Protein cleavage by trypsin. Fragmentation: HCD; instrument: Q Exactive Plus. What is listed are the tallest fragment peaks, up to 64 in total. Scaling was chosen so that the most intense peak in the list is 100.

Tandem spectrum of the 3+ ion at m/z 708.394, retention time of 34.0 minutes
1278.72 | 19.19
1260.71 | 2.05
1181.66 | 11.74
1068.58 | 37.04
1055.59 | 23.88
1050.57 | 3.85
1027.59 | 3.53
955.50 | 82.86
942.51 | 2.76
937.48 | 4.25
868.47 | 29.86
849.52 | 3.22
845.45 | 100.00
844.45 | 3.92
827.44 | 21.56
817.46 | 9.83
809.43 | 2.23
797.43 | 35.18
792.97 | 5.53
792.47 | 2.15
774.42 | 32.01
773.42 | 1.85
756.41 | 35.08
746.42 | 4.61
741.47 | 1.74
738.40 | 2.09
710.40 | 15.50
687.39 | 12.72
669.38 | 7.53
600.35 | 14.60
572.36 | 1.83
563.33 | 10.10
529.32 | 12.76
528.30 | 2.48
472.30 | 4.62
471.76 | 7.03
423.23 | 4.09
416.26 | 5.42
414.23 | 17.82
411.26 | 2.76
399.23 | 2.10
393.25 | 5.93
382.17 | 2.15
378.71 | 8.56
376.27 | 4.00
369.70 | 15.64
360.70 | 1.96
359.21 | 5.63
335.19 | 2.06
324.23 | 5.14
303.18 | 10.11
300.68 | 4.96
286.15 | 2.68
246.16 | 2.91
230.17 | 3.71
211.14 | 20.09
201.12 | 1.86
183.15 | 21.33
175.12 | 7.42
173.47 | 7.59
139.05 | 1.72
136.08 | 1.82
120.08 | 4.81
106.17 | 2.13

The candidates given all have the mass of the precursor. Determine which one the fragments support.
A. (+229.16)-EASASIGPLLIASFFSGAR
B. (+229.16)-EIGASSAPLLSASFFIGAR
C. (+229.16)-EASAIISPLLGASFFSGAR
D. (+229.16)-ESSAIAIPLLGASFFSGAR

Which one? B, (+229.16)-EIGASSAPLLSASFFIGAR.

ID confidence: 99%
Fragment ions: immonium F (120.08), y1 (175.12), internal-PL-CO (183.15), internal-LS (201.12), internal-PL (211.14), whole tag (230.17), y2 (246.16), y3-NH3 (286.15), y3 (303.18), internal-PLL (324.23), b1 (359.21), internal-SFF (382.17), y4-NH3 (399.23), internal-PLLS (411.26), y4 (416.26), b2 (472.30), b3 (529.32), y5 (563.33), a4 (572.36), b4 (600.35), b5-H2O (669.38), b5 (687.39), y6 (710.40), a6 (746.42), b6-H2O (756.41), b6 (774.42), y7 (797.43), a7 (817.46), b7-H2O (827.44), b7 (845.45), y8 (868.47), y9-H2O (937.48), b8 (942.51), y9 (955.50), a9 (1027.59), y10-H2O (1050.57), b9 (1055.59), y10 (1068.58), y11 (1181.66), y12-H2O (1260.71), y12 (1278.72)